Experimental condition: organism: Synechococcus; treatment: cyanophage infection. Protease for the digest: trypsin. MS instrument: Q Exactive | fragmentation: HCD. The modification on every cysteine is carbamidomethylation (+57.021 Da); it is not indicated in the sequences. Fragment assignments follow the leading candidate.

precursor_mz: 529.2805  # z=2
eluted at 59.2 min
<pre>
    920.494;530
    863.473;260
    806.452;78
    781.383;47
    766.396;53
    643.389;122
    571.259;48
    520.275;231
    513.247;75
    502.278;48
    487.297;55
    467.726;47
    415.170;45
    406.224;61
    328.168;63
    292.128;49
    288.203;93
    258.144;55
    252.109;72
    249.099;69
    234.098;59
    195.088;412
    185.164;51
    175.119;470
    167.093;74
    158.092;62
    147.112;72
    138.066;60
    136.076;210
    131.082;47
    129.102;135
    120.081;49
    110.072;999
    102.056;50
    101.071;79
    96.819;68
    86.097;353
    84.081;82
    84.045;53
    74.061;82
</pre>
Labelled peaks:
- y1, 175.12
- y4, 487.30
- y6, 643.39
- y7, 806.45
- y8, 863.47
- y9, 920.49
- b2, 195.09
- b3, 252.11
- b4, 415.17
- b6, 571.26
- y1-NH3, 158.09
- b3-H2O, 234.10
- a2, 167.09
- precursor-H2O^2, 520.28
- immonium Q-NH3, 84.05
- immonium L/I, 86.10
- immonium Q, 101.07
- immonium H, 110.07
- immonium Y, 136.08
Top candidate: HGGYGVIQAR
Posterior probability: 0.99
PTMs: none; Chemical formula: C46H72N16O13; Theoretical neutral mass: 1056.5465 Da; Mass error: -0.0 ppm; Share of listed intensity explained: 76%; Measured neutral mass: 1056.546 Da; Cleavage: one end was not made by the enzyme